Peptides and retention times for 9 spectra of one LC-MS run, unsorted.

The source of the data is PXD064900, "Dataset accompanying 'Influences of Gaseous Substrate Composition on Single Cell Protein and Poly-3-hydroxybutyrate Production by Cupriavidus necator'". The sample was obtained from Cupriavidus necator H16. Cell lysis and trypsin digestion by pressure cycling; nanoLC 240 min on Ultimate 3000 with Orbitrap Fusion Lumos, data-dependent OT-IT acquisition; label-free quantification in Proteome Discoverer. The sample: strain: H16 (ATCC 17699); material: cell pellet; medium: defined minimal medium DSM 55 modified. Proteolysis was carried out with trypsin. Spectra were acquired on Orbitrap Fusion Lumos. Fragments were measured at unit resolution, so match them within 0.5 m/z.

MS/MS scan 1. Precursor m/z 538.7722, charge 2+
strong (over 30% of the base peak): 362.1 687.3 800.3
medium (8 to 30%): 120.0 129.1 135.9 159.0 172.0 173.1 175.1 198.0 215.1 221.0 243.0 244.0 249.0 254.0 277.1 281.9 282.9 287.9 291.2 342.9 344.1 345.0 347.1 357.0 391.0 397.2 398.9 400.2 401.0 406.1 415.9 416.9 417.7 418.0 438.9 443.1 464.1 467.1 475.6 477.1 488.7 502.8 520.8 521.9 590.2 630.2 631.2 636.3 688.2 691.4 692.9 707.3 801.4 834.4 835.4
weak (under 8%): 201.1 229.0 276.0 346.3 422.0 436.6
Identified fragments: y3 +GSK at 291.2 | y4 +D at 406.1 | y6 +AL at 590.2 | y7 +P at 687.3 | y7(2+) at 344.1 | y8 +F at 834.4 | y8(2+) at 417.7 | b3 +GGG at 172.0 | b4 +A at 243.0 | y1-H2O at 129.1 | a4 at 215.1 | a5 at 362.1 | immonium F at 120.0 | y7+i at 688.2 | y8+i at 835.4
Matches:
1. GGGAFPALDGSK (99%)
Eluted at 67.6 min

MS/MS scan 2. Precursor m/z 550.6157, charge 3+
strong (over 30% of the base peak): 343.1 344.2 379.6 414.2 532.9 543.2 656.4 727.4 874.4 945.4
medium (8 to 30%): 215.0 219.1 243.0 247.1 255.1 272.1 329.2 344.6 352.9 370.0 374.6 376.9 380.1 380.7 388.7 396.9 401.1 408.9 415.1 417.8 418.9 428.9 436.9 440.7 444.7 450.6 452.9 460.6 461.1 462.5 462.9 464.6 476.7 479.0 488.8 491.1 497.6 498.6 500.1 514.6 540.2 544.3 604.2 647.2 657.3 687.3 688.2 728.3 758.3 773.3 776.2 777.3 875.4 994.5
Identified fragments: y2 +PR at 272.1 | y3 +A at 343.1 | y4 +A at 414.2 | y5 +E at 543.2 | y6 +L at 656.4 | y7 +A at 727.4 | y8 +F at 874.4 | y9 +A at 945.4 | b5 at 491.1 | b6 +I at 604.2 | b8 +TA at 776.2 | b8(2+) at 388.7 | b10 +FA at 994.5 | b10(2+) at 497.6 | y2-NH3 at 255.1 | b7-H2O at 687.3 | b8-H2O at 758.3 | b8-H2O(2+) at 379.6 | b10-H2O(2+) at 488.8 | y4+i at 415.1 | y5+i at 544.3 | y6+i at 657.3 | y7+i at 728.3 | b8+i at 777.3 | y8+i at 875.4
Matches:
1. M[Oxidation]SAANITAFALEAAPR (99%)
Eluted at 114.2 min

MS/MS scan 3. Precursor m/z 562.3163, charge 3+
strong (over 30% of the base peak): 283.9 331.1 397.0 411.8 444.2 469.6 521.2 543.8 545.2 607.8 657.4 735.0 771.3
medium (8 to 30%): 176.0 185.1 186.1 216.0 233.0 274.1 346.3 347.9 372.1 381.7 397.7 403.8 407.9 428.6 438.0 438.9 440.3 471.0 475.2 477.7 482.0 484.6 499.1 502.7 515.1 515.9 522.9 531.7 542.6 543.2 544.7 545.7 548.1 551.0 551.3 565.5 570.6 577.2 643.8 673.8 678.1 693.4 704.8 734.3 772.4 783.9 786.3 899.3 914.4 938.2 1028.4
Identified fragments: y3 +VGR at 331.1 | y4 +I at 444.2 | y5 +V at 543.2 | y6 +N at 657.4 | y7 +E at 786.3 | y8 +K at 914.4 | y13(2+) at 735.0 | b7 at 771.3 | b9 +KE at 1028.4 | b7+i at 772.4
Matches:
1. TDDLRGLKENVIVGR (99%)
Eluted at 78.7 min

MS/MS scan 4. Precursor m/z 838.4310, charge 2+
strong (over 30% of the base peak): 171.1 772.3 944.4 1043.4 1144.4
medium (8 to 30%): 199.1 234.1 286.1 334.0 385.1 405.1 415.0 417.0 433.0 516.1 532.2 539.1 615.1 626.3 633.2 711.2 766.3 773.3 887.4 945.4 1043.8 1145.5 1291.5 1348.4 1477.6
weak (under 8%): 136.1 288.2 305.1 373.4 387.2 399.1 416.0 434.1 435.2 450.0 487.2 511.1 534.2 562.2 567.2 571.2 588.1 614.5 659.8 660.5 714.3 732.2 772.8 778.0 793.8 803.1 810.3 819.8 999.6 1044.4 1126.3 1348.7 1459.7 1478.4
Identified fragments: y2 +SK at 234.1 | y3 +A at 305.1 | y4 +E at 434.1 | y5 +Q at 562.2 | y7 +PL at 772.3 | y8 +D at 887.4 | y9 +G at 944.4 | y10 +V at 1043.4 | y11 +T at 1144.4 | y12 +F at 1291.5 | y13 +G at 1348.4 | y14 +E at 1477.6 | b2 +VV at 199.1 | b4 +EG at 385.1 | b5 +F at 532.2 | b6 +T at 633.2 | b7 +V at 732.2 | y3-NH3 at 288.2 | y4-NH3 at 417.0 | y8-H2O(2+) at 435.2 | y14-H2O at 1459.7 | b6-H2O at 615.1 | b7-H2O at 714.3 | a2 at 171.1 | y9+i at 945.4 | y11+i at 1145.5
Matches:
1. VVEGFTVGDPLQEASK (99%)
Eluted at 104.8 min

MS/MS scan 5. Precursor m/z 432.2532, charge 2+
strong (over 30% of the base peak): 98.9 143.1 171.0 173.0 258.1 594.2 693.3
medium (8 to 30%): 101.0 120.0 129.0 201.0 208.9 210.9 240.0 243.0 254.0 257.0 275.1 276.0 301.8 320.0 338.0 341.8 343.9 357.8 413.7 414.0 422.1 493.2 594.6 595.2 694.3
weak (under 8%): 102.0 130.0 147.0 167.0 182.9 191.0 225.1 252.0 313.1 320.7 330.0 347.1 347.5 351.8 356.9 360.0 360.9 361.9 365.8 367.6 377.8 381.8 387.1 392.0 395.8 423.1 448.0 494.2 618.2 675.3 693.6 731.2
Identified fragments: y1 +K at 147.0 | y2 +Q at 275.1 | y3 +F at 422.1 | y4 +A at 493.2 | y5 +T at 594.2 | y6 +V at 693.3 | y6(2+) at 347.1 | b2 +GL at 171.0 | y1-H2O at 129.0 | y2-H2O at 257.0 | y2-NH3 at 258.1 | y6-H2O at 675.3 | b3-H2O at 252.0 | a2 at 143.1 | immonium F at 120.0 | y4+i at 494.2
Matches:
1. GLVTAFQK (99%)
Eluted at 66.6 min

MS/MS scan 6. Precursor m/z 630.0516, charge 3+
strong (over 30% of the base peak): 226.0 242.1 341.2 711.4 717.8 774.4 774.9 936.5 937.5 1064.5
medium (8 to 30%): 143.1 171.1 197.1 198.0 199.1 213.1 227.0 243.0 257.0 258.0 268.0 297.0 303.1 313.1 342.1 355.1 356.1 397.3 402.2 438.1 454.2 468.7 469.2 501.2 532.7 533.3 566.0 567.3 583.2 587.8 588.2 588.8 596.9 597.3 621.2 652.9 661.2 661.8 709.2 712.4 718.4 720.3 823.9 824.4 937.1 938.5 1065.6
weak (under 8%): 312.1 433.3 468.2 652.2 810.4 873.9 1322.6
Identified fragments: y2 +KR at 303.1 | y3 +V at 402.2 | y4 +V at 501.2 | y6 +PI at 711.4 | y8 +PQ at 936.5 | y10 +GA at 1064.5 | y10(2+) at 532.7 | y11(2+) +Q at 596.9 | y12(2+) +E at 661.2 | y13(2+) +I at 717.8 | y14(2+) +L at 774.4 | y15(2+) +V at 823.9 | y16(2+) +V at 873.9 | b2 +AA at 143.1 | b3 +V at 242.1 | b4 +V at 341.2 | b5 +L at 454.2 | b6 +I at 567.3 | y12-H2O(2+) at 652.2 | a4 at 313.1 | y6+i at 712.4 | y10+i at 1065.6
Matches:
1. AAVVLIEQGAPQPIVVKR (99%)
Eluted at 94.1 min

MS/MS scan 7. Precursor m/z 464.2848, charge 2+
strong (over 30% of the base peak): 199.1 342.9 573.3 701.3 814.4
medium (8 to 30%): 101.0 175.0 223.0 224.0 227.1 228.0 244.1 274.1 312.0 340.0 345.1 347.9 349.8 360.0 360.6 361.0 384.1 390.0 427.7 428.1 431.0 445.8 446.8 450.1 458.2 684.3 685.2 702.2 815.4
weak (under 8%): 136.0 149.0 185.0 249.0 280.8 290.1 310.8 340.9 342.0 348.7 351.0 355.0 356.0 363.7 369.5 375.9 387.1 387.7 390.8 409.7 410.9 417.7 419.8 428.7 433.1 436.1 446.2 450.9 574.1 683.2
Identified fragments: y1 +R at 175.0 | y2 +V at 274.1 | y3 +A at 345.1 | y4 +L at 458.2 | y5 +D at 573.3 | y6 +Q at 701.3 | y7 +L at 814.4 | b2 +IL at 227.1 | y6-NH3 at 684.3 | a2 at 199.1 | y6-NH3+i at 685.2 | y6+i at 702.2 | y7+i at 815.4
Matches:
1. ILQDLAVR (99%)
Eluted at 73.4 min

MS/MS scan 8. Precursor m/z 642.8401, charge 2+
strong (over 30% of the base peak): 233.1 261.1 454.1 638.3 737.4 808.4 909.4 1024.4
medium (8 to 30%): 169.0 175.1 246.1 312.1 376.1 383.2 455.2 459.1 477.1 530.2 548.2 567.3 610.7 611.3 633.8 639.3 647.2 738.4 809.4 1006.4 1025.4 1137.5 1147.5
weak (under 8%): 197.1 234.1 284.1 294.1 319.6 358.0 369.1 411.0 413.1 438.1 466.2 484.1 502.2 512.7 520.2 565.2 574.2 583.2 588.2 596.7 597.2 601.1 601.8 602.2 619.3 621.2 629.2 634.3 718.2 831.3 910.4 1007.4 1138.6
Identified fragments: y1 +R at 175.1 | y2 +A at 246.1 | y3 +H at 383.2 | y4 +A at 454.1 | y5 +L at 567.3 | y6 +A at 638.3 | y6(2+) at 319.6 | y7 +V at 737.4 | y7(2+) at 369.1 | y8 +A at 808.4 | y9 +T at 909.4 | y10 +D at 1024.4 | y10(2+) at 512.7 | y11 +L at 1137.5 | b2 +M[Oxidation]L at 261.1 | b3 +D at 376.1 | b4 +T at 477.1 | b5 +A at 548.2 | b6 +V at 647.2 | b7 +A at 718.2 | b8 +L at 831.3 | y10-H2O at 1006.4 | b3-H2O at 358.0 | b4-H2O at 459.1 | b5-H2O at 530.2 | b6-H2O at 629.2 | a2 at 233.1 | a5 at 520.2 | a6 at 619.3 | precursor-H2O(2+) at 633.8 | y4+i at 455.2 | y6+i at 639.3 | y7+i at 738.4 | y8+i at 809.4 | y9+i at 910.4 | y10+i at 1025.4 | y11+i at 1138.6
Matches:
1. M[Oxidation]LDTAVALAHAR (99%)
Eluted at 65.5 min

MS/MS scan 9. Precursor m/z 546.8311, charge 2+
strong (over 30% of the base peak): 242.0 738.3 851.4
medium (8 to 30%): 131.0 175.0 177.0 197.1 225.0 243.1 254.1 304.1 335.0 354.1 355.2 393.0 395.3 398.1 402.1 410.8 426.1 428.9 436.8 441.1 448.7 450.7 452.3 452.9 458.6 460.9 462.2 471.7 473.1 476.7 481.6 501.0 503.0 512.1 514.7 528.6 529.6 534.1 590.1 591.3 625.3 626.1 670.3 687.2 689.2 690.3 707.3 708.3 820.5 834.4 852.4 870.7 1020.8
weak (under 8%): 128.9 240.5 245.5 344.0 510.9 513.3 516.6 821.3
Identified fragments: y1 +R at 175.0 | y2 +E at 304.1 | y3 +H at 441.1 | y4 +A at 512.1 | y5 +L at 625.3 | y6 +I at 738.3 | y7 +I at 851.4 | y7(2+) at 426.1 | b2 +LQ at 242.0 | b3 +I at 355.2 | y7-NH3 at 834.4 | b2-NH3 at 225.0 | y4+i at 513.3 | y7+i at 852.4
Matches:
1. LQIILAHER (99%)
Eluted at 70.0 min